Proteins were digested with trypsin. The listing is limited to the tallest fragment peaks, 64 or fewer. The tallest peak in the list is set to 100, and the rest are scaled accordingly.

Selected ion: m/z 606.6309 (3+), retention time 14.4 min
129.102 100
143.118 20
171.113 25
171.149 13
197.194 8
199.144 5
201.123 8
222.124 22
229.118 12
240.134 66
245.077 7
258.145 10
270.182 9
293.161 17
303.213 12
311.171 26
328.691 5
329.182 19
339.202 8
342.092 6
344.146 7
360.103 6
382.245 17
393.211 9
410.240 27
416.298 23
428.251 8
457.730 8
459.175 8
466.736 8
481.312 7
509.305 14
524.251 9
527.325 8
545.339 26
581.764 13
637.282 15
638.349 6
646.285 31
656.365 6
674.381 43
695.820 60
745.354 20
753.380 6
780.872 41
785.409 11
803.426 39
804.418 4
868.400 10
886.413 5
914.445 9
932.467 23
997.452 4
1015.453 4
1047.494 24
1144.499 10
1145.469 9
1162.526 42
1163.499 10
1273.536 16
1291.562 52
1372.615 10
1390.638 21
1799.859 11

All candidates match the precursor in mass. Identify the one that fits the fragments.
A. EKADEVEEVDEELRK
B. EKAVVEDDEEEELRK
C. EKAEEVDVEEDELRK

B, i.e. EKAVVEDDEEEELRK. A count of matched b and y ions gives 11 for A, 25 for B and 9 for C.

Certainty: secure, 99%
Ion assignments: 303.213: y2, 416.298: y3, 545.339: y4, 674.381: y5, 803.426: y6, 932.467: y7, 466.736: y7^2, 1047.494: y8, 524.251: y8^2, 1162.526: y9, 581.764: y9^2, 1291.562: y10, 646.285: y10^2, 1390.638: y11, 695.820: y11^2, 745.354: y12^2, 780.872: y13^2, 258.145: b2, 329.182: b3, 428.251: b4, 656.365: b6, 886.413: b8, 1015.453: b9, 1144.499: b10, 1273.536: b11, 129.102: y1-H2O, 785.409: y6-H2O, 393.211: y6-H2O^2, 457.730: y7-H2O^2, 1372.615: y11-H2O, 240.134: b2-H2O, 311.171: b3-H2O, 410.240: b4-H2O, 509.305: b5-H2O, 638.349: b6-H2O, 753.380: b7-H2O, 868.400: b8-H2O, 997.452: b9-H2O, 143.118: int AV-CO, 171.113: int AV, 171.149: int VV-CO, 199.144: int VV, 201.123: int VE-CO, 229.118: int VE, 245.077: int ED, 270.182: int AVV, 342.092: int EDD-H2O, 344.146: int VED, 360.103: int EDD, 459.175: int VEDD